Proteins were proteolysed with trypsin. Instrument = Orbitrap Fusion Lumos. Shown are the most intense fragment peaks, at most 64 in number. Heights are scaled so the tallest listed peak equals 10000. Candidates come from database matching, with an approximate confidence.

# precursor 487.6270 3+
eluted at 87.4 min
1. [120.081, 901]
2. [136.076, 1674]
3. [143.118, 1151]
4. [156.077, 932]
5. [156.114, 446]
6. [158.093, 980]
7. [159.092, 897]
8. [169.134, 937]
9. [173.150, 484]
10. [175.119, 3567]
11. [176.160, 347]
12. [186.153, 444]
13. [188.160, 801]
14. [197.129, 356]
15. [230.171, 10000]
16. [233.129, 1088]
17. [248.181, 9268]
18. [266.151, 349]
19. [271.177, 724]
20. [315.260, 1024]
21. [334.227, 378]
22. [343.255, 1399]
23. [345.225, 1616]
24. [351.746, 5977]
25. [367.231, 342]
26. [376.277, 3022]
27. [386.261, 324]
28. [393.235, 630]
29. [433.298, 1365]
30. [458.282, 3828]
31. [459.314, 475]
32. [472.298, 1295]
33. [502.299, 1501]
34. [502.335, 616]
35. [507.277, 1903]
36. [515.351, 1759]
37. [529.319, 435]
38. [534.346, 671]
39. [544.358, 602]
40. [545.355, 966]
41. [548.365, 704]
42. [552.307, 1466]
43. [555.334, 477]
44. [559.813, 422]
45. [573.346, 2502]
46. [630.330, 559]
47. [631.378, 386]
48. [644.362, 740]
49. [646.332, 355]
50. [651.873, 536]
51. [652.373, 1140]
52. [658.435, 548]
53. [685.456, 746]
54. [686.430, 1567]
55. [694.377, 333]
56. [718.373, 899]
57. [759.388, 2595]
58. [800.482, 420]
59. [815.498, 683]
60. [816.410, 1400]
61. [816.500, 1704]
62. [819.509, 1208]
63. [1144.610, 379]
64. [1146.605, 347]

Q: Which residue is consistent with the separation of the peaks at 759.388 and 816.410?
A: A difference of 57.022 is observed; it matches glycine (G), residue mass 57.021.

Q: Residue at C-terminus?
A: K, lysine.

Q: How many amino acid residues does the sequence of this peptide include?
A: 8 residues in total.

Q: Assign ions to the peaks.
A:
  376.277 y1 +K[+229.1629]
  351.746 y4^2 +GIR
  502.299 y6^2 +WD
  559.813 y7^2 +D
  343.255 b1 +[+229.1629]-L
  458.282 b2 +D
  644.362 b3 +W
  759.388 b4 +D
  816.410 b5 +G
  515.351 y2-NH3
  685.456 y4-NH3
  800.482 y5-NH3
  315.260 a1
  159.092 Imm-W
  230.171 tag ion

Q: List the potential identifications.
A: [+229.1629]-LDWDGIRK[+229.1629] [99%]

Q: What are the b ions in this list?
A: b1, b2, b3, b4 and b5.

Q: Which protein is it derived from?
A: Lysophosphatidylcholine acyltransferase 2 (Lpcat2, Q8BYI6), residues 355 to 362.

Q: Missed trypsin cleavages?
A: After R7; 1 in total.

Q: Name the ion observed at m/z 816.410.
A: m/z 816.410 is b5: the first 5 residues (LDWDG), charge 1+.